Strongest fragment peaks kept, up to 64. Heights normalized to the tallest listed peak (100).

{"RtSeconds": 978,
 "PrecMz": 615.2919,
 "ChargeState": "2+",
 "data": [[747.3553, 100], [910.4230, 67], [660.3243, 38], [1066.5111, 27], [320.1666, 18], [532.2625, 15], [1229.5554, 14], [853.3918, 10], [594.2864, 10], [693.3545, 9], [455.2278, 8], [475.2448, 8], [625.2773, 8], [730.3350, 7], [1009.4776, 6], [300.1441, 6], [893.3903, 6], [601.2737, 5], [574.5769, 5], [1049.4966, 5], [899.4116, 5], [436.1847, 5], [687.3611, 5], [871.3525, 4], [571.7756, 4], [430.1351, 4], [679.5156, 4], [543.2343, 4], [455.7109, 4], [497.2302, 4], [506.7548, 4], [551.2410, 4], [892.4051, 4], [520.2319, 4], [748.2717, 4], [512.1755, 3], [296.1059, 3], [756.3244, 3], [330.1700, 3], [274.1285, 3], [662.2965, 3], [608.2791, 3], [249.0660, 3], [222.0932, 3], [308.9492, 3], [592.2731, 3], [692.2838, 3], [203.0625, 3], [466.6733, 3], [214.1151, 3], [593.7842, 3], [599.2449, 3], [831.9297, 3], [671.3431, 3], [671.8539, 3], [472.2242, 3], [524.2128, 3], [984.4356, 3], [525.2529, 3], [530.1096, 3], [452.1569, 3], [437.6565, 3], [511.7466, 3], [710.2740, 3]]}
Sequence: YGVYSQGNWR
Estimated confidence: 0.99
Mods: none
Molecular formula: C56H76N16O16
Share of listed intensity explained: 60%
Bonds covered: 7 of 9
Observed mass: 1228.569 Da
Annotated peaks:
m/z 475.2448: y3
m/z 532.2625: y4
m/z 660.3243: y5
m/z 747.3553: y6
m/z 910.4230: y7
m/z 455.7109: y7^2+
m/z 1009.4776: y8
m/z 1066.5111: y9
m/z 320.1666: b3
m/z 730.3350: y6-NH3
m/z 892.4051: y7-H2O
m/z 893.3903: y7-NH3
m/z 1049.4966: y9-NH3
m/z 525.2529: y9-NH3^2+
m/z 436.1847: int(YSQG)
Likely also present: SSAMC[+57.0215]VAFDNK [z=2] - y5 594.2864, y6 693.3545, y7 853.3918, y8 984.4356

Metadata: Protease for the digest: trypsin. MS/MS acquired on timsTOF Pro.